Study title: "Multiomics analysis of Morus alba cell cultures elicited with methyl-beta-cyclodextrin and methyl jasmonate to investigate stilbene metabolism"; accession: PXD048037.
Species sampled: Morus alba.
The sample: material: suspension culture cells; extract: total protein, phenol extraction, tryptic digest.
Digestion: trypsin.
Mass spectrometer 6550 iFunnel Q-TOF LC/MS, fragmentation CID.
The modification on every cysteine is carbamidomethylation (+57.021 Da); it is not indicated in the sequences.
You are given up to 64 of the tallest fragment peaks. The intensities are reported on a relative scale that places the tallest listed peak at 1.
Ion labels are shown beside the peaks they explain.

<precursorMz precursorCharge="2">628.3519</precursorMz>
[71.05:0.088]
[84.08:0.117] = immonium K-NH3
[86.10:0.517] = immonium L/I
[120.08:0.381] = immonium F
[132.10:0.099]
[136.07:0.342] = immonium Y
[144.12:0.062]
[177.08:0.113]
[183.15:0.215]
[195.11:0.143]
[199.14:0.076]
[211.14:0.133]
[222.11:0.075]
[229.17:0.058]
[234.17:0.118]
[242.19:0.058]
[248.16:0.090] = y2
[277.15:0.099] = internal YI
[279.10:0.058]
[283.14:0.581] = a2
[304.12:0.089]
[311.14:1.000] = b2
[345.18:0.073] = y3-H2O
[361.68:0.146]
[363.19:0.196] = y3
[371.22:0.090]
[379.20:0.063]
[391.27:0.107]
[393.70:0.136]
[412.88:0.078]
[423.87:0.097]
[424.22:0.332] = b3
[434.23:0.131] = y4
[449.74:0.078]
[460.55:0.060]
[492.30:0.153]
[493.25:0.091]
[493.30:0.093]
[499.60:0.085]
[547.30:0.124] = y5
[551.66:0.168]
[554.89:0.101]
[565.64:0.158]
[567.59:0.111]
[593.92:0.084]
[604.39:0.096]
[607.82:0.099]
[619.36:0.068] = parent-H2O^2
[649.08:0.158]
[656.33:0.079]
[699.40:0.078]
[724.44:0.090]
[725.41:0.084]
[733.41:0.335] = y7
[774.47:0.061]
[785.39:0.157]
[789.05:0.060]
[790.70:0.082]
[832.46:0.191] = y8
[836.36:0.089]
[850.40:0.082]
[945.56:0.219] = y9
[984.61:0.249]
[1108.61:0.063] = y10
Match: FYIVSVLADTK (0.99)
Modifications: none
Error: +2.6 ppm
Cleavages seen: 8 of 10
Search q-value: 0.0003
Source protein: YbaK/aminoacyl-tRNA synthetase-associated domain-containing protein (L484_020173, W9QVS0)
Location: 118-128
Neutral mass: 1254.689 Da
Stretches of unproven order: S5-V6, T10-K11